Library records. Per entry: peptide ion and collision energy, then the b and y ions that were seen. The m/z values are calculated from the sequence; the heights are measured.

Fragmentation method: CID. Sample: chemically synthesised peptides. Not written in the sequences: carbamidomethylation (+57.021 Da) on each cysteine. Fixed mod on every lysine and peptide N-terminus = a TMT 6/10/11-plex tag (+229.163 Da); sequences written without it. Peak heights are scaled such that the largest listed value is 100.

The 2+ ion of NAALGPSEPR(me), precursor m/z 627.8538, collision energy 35
189.13 5 y1
286.19 72 y2
344.21 11 b1
415.25 13 b2
456.25 1 y9++
486.29 24 b3
599.37 49 b4
656.39 40 b5
769.42 14 y7
840.48 20 b7
911.49 10 y9
969.52 100 b8
1066.57 3 b9

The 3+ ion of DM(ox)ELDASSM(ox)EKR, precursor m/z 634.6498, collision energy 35
266.69 13 y2++
527.28 100 y7++
584.80 13 y8++
849.39 33 b5
864.42 7 b11++

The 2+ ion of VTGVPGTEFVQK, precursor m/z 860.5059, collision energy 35
329.24 7 b1
376.28 5 y1
430.29 7 b2
487.31 32 b3
504.33 8 y2
567.82 3 y8++
586.38 44 b4
603.40 5 y3
645.87 1 y10++
683.43 1 b5
750.47 9 y4
841.50 5 b7
879.51 5 y5
970.54 5 b8
980.56 2 y6
1037.58 2 y7
1117.61 7 b9
1134.64 100 y8
1216.68 4 b10
1233.70 4 y9
1290.73 5 y10
1344.74 3 b11
1391.77 17 y11

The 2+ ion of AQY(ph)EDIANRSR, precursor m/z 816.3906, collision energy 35
262.15 2 y2
301.21 3 b1
418.25 2 y3
429.27 4 b2
603.33 5 y5
672.30 4 b3
685.82 3 b9++
716.42 77 y6
729.33 9 b10++
801.34 11 b4
831.44 5 y7
916.37 100 b5
960.49 2 y8
1029.45 6 b6
1100.49 4 b7
1203.52 3 y9
1214.53 3 b8
1331.57 3 y10
1370.63 2 b9
1457.66 2 b10

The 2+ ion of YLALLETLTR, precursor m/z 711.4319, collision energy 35
276.17 4 y2
366.72 4 y6++
389.25 5 y3
393.23 69 b1
490.30 100 y4
506.32 59 b2
577.35 62 b3
619.34 22 y5
690.44 92 b4
732.43 34 y6
803.52 55 b5
845.51 40 y7
916.55 72 y8
932.57 99 b6
1029.63 85 y9
1033.61 27 b7
1146.70 6 b8
1247.74 15 b9

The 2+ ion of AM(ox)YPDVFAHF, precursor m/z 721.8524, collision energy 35
301.21 2 b1
303.15 23 y2
374.18 6 y3
448.24 2 b2
521.25 6 y4
571.75 1 y9++
611.31 6 b3
620.32 20 y5
639.31 100 b9++
823.39 30 b5
832.40 2 y7
922.45 19 b6
1069.52 16 b7
1140.56 79 b8
1142.50 2 y9